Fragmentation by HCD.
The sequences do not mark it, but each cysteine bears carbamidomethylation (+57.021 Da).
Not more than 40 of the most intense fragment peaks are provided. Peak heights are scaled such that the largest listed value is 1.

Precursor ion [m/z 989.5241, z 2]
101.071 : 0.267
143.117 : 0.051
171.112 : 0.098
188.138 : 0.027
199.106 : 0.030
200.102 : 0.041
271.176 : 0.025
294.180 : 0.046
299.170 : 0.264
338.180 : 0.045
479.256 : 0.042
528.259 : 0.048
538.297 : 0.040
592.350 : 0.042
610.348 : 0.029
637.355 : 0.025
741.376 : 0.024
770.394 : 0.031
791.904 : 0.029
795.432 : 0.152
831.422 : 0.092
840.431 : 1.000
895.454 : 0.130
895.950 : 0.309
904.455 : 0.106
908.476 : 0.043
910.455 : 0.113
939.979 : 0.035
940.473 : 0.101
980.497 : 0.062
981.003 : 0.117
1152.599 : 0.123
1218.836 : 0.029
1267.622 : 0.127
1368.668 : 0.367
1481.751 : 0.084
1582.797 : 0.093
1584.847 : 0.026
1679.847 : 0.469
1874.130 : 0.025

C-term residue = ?
Tyrosine (Y).

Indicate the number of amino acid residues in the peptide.
It contains 18 residues.

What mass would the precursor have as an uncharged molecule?
The m/z less the proton mass (1.00728), all multiplied by 2, is 1977.034 Da.

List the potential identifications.
VAQPTITDNKDGTVTVRY
Confidence in the match: 0.90

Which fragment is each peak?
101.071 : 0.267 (imm Q)
143.117 : 0.051 (a2)
171.112 : 0.098 (b2)
188.138 : 0.027 (?)
199.106 : 0.030 (internal-PT)
200.102 : 0.041 (internal-AQ)
271.176 : 0.025 (a3)
294.180 : 0.046 (?)
299.170 : 0.264 (b3)
338.180 : 0.045 (y2)
479.256 : 0.042 (b5-H2O)
528.259 : 0.048 (?)
538.297 : 0.040 (y4)
592.350 : 0.042 (b6-H2O)
610.348 : 0.029 (b6)
637.355 : 0.025 (y5)
741.376 : 0.024 (y13^2+)
770.394 : 0.031 (?)
791.904 : 0.029 (y14^2+)
795.432 : 0.152 (y7)
831.422 : 0.092 (y15-H2O^2+)
840.431 : 1.000 (y15^2+)
895.454 : 0.130 (y16-H2O^2+)
895.950 : 0.309 (y16-NH3^2+)
904.455 : 0.106 (y16^2+)
908.476 : 0.043 (?)
910.455 : 0.113 (y8)
939.979 : 0.035 (y17^2+)
940.473 : 0.101 (b9)
980.497 : 0.062 (precursor-H2O^2+)
981.003 : 0.117 (precursor-NH3^2+)
1152.599 : 0.123 (y10)
1218.836 : 0.029 (?)
1267.622 : 0.127 (y11)
1368.668 : 0.367 (y12)
1481.751 : 0.084 (y13)
1582.797 : 0.093 (y14)
1584.847 : 0.026 (?)
1679.847 : 0.469 (y15)
1874.130 : 0.025 (?)

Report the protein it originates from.
Filamin-A (FLNA, P21333), residues 1815 to 1832.

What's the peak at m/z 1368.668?
m/z 1368.668, ion y12, the last 12 residues (TDNKDGTVTVRY), charge 1+.

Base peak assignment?
Peak m/z 840.431 -> y15^2+: the last 15 residues (PTITDNKDGTVTVRY), charge 2+.